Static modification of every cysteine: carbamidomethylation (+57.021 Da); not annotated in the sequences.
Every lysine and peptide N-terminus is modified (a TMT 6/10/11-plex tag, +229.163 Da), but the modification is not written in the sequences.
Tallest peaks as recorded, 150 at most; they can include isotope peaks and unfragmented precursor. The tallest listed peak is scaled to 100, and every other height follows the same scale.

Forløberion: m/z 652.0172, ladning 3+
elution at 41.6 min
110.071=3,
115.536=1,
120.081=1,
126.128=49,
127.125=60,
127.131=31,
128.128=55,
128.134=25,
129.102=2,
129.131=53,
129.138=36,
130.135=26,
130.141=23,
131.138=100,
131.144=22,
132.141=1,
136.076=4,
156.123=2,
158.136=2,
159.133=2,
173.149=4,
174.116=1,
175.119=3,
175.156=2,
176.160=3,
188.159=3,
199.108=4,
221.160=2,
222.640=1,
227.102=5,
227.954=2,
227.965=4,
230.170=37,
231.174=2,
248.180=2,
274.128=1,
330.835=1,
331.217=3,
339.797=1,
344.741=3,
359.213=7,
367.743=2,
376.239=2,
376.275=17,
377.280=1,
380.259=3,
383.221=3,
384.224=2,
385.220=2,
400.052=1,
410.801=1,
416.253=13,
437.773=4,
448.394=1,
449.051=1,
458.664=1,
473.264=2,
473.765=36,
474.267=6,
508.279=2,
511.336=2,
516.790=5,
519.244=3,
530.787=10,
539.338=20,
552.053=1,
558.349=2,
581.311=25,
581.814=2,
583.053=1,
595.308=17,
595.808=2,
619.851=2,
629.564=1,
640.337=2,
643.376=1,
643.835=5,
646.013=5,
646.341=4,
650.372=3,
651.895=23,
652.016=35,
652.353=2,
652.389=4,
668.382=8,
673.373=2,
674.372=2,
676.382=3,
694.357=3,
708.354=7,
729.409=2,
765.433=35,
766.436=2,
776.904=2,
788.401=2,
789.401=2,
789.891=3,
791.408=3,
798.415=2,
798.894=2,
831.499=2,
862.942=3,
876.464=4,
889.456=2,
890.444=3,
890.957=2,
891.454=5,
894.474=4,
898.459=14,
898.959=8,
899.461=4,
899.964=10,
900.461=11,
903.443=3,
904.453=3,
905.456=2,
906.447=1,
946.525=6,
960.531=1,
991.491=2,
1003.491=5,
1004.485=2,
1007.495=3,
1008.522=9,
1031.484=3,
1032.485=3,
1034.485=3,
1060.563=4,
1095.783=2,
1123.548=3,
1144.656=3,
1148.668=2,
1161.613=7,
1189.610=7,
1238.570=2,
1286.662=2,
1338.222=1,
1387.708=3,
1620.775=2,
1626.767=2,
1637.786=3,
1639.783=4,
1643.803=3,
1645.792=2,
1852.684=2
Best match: EKDDNEPEYK
Confidence in the match: 0.99
Modifications: only the fixed ones
Calculated mass: 1953.0300 Da
Precursor mass error: -0.1 ppm
Explained intensity: 74%
Observed mass: 1953.030 Da
Order taken from the database: none
Labelled peaks: 376.28 -> y1, 539.34 -> y2, 668.38 -> y3, 765.43 -> y4, 383.22 -> y4++, 894.47 -> y5, 1008.52 -> y6, 1123.55 -> y7, 1238.57 -> y8, 798.42 -> y9++, 359.21 -> b1, 831.50 -> b3, 416.25 -> b3++, 946.53 -> b4, 473.77 -> b4++, 1060.56 -> b5, 530.79 -> b5++, 1189.61 -> b6, 595.31 -> b6++, 1286.66 -> b7, 643.84 -> b7++, 708.35 -> b8++, 789.89 -> b9++, 650.37 -> y3-H2O, 876.46 -> y5-H2O, 991.49 -> y6-NH3, 331.22 -> a1, 1161.61 -> a6, 646.01 -> prec-H2O+++, 652.02 -> prec+++, 199.11 -> internal EP-CO, 227.10 -> internal EP, 136.08 -> immonium Y, 230.17 -> cleaved tag, 126.13 -> reporter, 127.13 -> reporter, 127.13 -> reporter, 128.13 -> reporter, 128.13 -> reporter, 129.13 -> reporter, 129.14 -> reporter, 130.14 -> reporter, 130.14 -> reporter, 131.14 -> reporter, 131.14 -> reporter, 132.14 -> reporter 13C, 231.17 -> cleaved tag 13C, 377.28 -> y1 13C, 474.27 -> b4++ 13C, 595.81 -> b6++ 13C, 652.35 -> prec+++ 13C, 766.44 -> y4 13C

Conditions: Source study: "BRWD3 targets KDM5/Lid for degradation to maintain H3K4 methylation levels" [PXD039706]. The biological material was derived from Drosophila melanogaster. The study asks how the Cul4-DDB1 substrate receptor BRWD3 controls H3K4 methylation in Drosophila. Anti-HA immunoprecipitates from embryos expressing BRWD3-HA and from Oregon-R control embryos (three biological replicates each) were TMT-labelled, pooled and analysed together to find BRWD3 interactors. Sample details: material: embryos; time: 18-24 h after egg laying; extract: anti-HA immunoprecipitation; mixed conditions: BRWD3-HA IP and Oregon-R control IP, 3 replicates each. Proteins were digested with trypsin. The measurements used Orbitrap Fusion as the mass spectrometer and HCD for fragmentation.